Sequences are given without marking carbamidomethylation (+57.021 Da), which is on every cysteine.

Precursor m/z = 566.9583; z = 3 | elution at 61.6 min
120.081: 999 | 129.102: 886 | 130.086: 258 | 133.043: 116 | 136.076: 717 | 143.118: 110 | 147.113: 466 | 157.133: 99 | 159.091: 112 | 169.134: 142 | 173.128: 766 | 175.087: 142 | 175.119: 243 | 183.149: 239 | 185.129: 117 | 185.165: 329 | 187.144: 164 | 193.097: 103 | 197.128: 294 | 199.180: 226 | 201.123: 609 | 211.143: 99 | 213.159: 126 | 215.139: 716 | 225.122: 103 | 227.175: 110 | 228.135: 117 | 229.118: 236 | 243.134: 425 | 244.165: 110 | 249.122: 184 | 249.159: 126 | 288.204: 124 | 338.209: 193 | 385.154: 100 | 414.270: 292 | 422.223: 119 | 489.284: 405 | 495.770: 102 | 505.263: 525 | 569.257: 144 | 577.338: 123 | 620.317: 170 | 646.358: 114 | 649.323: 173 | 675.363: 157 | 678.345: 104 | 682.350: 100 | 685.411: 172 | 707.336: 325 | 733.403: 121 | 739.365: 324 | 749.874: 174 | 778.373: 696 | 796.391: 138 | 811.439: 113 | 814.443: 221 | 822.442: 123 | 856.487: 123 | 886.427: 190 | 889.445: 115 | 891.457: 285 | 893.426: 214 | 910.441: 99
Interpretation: SLSDDKELSFYPGIK
Confidence: fairly confident, 90%
Modifications: none
Formula: C77H119N17O26
Explained intensity: 34%
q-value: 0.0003
From protein: Ubiquitin-like domain-containing protein (100114877, A0A7M7G287)
Position in protein: 49-63
Protein's organism: Nasonia vitripennis
Residues whose order the peaks leave open: S1-L2, S3-L8, S9-F10, P12-I14
Labelled peaks:
* 120.081 = Imm-F
* 129.102 = y1-H2O
* 173.128 = a2
* 136.076 = Imm-Y
* 201.123 = b2
* 147.113 = y1
* 414.270 = y4
* 130.086 = y1-NH3
* 749.874 = y13^2+
* 577.338 = y5
* 811.439 = y7

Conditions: In terms of species, the sample is from Nasonia vitripennis. The digest was prepared with trypsin. The instrument was Q Exactive HF.